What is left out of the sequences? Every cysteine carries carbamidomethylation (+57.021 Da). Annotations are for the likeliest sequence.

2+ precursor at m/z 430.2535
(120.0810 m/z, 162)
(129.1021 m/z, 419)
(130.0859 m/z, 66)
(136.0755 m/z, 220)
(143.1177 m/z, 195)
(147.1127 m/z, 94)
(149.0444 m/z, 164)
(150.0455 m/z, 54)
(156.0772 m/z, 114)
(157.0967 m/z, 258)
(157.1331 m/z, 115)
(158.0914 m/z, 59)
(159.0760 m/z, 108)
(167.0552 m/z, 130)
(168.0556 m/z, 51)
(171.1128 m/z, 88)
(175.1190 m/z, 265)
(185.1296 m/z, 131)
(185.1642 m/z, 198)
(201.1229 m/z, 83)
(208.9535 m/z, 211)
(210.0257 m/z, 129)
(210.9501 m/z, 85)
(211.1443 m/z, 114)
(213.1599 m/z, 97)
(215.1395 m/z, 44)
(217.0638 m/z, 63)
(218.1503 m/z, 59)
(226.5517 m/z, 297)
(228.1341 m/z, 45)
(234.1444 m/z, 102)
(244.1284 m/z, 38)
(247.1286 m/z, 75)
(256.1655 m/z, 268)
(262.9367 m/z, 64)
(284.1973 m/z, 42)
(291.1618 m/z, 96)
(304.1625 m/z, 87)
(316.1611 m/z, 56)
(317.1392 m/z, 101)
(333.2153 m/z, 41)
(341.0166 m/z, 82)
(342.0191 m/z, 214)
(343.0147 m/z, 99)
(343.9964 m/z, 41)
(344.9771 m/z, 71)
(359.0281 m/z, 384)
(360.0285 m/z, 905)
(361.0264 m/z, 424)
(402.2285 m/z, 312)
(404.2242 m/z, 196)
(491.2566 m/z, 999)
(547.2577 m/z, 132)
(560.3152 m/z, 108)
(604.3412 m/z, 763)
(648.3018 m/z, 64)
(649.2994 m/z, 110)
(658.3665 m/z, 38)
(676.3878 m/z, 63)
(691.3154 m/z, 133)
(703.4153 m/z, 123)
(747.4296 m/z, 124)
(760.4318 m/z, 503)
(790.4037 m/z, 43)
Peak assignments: 129.1021: a2 | 157.0967: b2 | 158.0914: y1-17 | 175.1190: y1 | 256.1655: b3 | 316.1611: y3-17 | 404.2242: y4 | 491.2566: y5 | 604.3412: y6 | 703.4153: y7 | 760.4318: y8
Putative peptide: VGVISATGR
Chance of being right: 99%
PTMs: none
Formula: C36H66N12O12
Error: +0.2 ppm
Explained intensity: 35%
Bond coverage: 6 of 8
Protein match: PDZ domain-containing protein (CBS1_03955, A0ABX5QR70)
Species: Fervidobacterium changbaicum
Termini: one end was not made by the enzyme

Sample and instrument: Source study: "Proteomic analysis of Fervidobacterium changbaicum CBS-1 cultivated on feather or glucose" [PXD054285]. Organism: Fervidobacterium changbaicum. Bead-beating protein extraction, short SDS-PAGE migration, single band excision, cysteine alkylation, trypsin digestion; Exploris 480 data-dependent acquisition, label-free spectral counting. Sample details: strain: CBS-1; genome: CP026721. The digestion used trypsin. The instrument in this experiment was Orbitrap Exploris 480.